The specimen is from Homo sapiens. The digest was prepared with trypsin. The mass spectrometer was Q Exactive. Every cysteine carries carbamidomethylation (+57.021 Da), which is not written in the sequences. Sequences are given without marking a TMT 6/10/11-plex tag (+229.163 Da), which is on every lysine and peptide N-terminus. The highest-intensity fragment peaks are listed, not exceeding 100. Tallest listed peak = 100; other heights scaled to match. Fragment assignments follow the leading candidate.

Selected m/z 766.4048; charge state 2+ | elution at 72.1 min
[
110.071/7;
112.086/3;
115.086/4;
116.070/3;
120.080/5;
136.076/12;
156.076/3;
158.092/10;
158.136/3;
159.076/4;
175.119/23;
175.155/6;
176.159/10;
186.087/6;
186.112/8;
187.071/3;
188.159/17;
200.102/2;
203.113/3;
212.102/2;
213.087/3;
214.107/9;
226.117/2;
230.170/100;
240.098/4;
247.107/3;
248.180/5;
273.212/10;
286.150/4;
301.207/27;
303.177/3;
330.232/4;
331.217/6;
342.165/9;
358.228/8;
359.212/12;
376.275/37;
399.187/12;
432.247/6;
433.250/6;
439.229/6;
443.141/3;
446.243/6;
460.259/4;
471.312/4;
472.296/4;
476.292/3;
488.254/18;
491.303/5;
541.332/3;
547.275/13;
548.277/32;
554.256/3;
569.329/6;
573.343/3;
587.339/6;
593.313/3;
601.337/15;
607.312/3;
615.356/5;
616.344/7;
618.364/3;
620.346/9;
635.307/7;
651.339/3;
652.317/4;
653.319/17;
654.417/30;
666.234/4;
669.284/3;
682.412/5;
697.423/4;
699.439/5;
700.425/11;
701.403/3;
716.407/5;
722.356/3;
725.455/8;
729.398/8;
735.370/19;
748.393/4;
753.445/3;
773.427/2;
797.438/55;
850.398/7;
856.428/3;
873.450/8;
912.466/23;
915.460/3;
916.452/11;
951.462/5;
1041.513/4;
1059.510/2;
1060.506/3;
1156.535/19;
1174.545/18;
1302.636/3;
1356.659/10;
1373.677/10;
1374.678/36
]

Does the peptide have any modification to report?
Yes (deamidation on Q7).

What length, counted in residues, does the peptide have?
The peptide is 9 residues long.

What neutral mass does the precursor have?
1530.795 Da = 2 × (m/z − 1.00728).

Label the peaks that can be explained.
376.275 → y1+ +K
491.303 → y2+ +D
620.346 → y3+ +Q[+0.9840]
735.370 → y4+ +D
331.217 → b1+ +T
460.259 → b2+ +E
797.438 → b5+ +HLS
912.466 → b6+ +D
1041.513 → b7+ +Q[+0.9840]
1156.535 → b8+ +D
569.329 → a3+
110.071 → immonium H
230.170 → cleaved tag

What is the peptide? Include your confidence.
1) TEHLSDQ[+0.9840]DK: very strong